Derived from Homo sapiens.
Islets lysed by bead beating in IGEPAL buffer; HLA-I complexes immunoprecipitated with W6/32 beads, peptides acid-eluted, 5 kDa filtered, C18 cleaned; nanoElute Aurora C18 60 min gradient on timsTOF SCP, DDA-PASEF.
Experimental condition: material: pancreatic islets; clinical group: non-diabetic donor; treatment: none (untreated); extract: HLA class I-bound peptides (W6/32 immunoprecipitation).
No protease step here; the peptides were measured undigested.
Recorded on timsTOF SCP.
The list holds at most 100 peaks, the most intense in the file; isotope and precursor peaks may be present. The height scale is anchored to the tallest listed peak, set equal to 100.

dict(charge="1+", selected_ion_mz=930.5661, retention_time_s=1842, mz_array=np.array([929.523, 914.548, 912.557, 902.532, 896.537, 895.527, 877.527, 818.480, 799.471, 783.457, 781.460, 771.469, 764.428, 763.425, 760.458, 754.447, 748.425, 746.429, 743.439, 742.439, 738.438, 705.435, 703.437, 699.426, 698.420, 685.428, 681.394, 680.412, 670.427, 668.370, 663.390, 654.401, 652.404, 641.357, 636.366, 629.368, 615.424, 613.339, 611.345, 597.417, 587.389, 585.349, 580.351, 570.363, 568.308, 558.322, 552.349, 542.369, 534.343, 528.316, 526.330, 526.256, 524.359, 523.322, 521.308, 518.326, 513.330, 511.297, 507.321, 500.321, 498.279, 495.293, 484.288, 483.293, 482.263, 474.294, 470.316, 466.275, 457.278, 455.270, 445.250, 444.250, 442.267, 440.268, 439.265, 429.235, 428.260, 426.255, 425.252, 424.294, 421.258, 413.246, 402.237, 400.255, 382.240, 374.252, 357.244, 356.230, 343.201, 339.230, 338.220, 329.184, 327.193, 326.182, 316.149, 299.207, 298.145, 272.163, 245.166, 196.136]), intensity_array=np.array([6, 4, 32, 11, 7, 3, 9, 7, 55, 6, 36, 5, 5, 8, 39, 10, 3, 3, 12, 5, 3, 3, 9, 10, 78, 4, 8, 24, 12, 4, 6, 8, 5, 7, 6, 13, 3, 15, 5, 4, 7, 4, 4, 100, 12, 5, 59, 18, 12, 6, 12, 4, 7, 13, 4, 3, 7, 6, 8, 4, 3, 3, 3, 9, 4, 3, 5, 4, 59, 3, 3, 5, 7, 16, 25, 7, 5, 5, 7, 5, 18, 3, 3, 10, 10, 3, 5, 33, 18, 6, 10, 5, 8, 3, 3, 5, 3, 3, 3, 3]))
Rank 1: GLGKTLQTI - 50%; or GLGKTIQTI - 50%
The I/L forms fit the peaks equally well.
Measured neutral mass: 929.559 Da
Marked peaks (first sequence):
internal LGK	299.207
b4-H2O	338.220
y3-H2O	343.201
b4	356.230
internal LGKT	400.255
b5-H2O	439.265
b5-H2O iso1	440.268
internal TLQT	444.250
internal TLQT iso1	445.250
b5	457.278
y4	474.294
a6	542.369
b6-H2O	552.349
b6	570.363
a7	670.427
b7-H2O	680.412
b7-NH3	681.394
y6-H2O	685.428
b7	698.420
b7 iso1	699.426
y6	703.437
y7-NH3	743.439
y7	760.458
a8	771.469
b8-H2O	781.460
b8	799.471
precursor-H2O	912.557